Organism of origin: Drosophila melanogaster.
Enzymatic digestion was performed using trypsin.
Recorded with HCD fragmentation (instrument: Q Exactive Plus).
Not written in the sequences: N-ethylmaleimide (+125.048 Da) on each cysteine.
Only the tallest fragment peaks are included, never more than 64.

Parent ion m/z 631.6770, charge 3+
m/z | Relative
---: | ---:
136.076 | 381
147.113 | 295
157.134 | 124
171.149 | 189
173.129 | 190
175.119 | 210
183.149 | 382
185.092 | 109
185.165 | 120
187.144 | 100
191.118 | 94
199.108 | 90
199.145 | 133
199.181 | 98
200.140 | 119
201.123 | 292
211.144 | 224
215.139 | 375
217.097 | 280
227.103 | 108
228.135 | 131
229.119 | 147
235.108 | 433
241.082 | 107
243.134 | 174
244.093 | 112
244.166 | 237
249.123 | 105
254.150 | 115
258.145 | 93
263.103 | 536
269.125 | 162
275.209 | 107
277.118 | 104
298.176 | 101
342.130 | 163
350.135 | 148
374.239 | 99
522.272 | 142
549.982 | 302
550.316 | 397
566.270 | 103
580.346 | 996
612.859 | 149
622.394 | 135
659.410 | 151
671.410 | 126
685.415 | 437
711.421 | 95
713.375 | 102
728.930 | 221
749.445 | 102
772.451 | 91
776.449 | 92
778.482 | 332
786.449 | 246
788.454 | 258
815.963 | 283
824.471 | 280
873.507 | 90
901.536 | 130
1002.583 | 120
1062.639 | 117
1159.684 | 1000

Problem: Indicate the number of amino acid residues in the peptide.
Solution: A total of 18 residues.

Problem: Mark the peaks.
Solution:
mz,ion
147.113,y1
275.209,y2
622.394,y5
778.482,y7
1062.639,y10
1159.684,y11
580.346,y11^2
685.415,y13^2
728.930,y14^2
772.451,y15^2
815.963,y16^2
263.103,b2
350.135,b3
235.108,a2
183.149,int(PL-CO)
185.092,int(SP)
200.140,int(NL-CO)
211.144,int(PL)
228.135,int(NL)
269.125,int(PGN)
298.176,int(SPL)
136.076,Y immonium

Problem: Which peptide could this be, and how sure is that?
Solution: FDSSSPLPGNLGVALYKK
Reliability: very high